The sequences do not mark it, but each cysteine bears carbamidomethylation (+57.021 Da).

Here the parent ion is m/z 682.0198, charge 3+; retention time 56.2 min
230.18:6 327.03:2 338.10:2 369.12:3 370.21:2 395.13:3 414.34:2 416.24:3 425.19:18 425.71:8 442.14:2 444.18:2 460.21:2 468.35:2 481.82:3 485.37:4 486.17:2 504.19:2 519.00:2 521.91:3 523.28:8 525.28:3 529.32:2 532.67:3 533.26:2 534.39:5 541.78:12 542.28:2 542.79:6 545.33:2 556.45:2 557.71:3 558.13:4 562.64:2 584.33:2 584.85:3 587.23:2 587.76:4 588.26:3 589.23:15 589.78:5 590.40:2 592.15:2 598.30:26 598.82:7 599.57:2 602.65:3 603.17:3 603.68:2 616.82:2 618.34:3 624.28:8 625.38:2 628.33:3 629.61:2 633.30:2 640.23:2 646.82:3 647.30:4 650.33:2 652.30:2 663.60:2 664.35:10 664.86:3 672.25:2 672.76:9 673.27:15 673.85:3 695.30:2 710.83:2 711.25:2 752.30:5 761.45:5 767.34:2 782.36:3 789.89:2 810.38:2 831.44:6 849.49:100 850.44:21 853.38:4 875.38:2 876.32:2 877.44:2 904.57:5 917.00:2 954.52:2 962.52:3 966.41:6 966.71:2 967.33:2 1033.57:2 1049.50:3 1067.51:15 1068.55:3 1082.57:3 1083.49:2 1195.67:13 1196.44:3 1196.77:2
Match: TKPNAANTAAAALPGATGAGYR
P(correct): 99%
Alternative assignments: none in contention
Modifications: none; Formula: C87H142N28O29; Calculated mass: 2043.0498 Da; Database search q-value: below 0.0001; Protein match: Uncharacterized protein (AB1Y20_022241, A0AB34JFR7); Protein's organism: Prymnesium parvum; Order taken from the database: T1-K2, P3-A11, G18-A19, G20-R22
Fragment matches: 230.18 b2+; 395.13 y3+; 425.19 y9++; 481.82 y10++; 523.28 y5+; 541.78 b12++; 589.23 b13-H2O++; 598.30 b13++; 624.28 y6+; 625.38 y6+ 13C; 646.82 b14++; 695.30 y7+; 752.30 y8+; 761.45 b17++; 831.44 y9-H2O+; 849.49 y9+; 850.44 y9+ 13C; 962.52 y10+; 1033.57 y11+; 1082.57 b12+; 1083.49 b12+ 13C; 1195.67 b13+

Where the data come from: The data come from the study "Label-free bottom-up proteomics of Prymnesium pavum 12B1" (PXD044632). Taxonomy: Prymnesium parvum. Experimental condition: strain: 12B1; material: lyophilized cell pellet; extract: tryptic peptides (urea/SDS lysate). Peptides were generated by digestion with trypsin. Recorded with CID fragmentation (instrument: Orbitrap Fusion). Fragment masses are of low resolution, good to about 0.5 m/z.